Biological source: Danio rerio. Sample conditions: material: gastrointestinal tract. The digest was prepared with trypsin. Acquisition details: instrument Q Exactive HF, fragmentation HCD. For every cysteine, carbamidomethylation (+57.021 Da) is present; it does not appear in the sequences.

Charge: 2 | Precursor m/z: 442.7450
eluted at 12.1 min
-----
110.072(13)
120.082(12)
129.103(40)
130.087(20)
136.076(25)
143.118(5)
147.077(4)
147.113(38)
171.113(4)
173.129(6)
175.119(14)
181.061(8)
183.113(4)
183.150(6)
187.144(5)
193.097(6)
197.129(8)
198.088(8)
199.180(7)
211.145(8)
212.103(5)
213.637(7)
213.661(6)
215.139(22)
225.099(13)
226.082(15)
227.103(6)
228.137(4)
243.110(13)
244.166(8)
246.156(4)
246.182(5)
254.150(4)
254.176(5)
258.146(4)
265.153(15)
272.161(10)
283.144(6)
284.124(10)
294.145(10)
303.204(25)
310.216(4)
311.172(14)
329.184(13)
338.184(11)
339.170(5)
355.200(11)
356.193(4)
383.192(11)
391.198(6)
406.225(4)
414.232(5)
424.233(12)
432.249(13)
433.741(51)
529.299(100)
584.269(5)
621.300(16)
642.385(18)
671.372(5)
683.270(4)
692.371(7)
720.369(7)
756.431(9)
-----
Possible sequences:
1. QNLPEGVK, 99%
Modifications: none
Monoisotopic mass: 883.4763 Da
Precursor error: -1.0 ppm
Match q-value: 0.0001
Protein: Sulfotransferase 6B1 (sult6b1, F1QYJ6)
Position in protein: 202-209
Species: Danio rerio
Observed mass: 883.475 Da
Residues the ladder does not order: none
Peaks accounted for: y1-H2O = 129.103, y1-NH3 = 130.087, y1 = 147.113, int LP-CO = 183.150, int LP = 211.145, b2-H2O = 225.099, b2-NH3 = 226.082, int PE = 227.103, int NL = 228.137, b2 = 243.110, y2 = 246.182, y5^2+ = 265.153, int PEG = 284.124, y3 = 303.204, b3-H2O = 338.184, b3-NH3 = 339.170, b3 = 356.193, int PEGV = 383.192, y4-H2O = 414.232, y4 = 432.249, precursor-H2O^2+ = 433.741, y5 = 529.299, b6-H2O = 621.300, y6 = 642.385, b7-H2O = 720.369, y7 = 756.431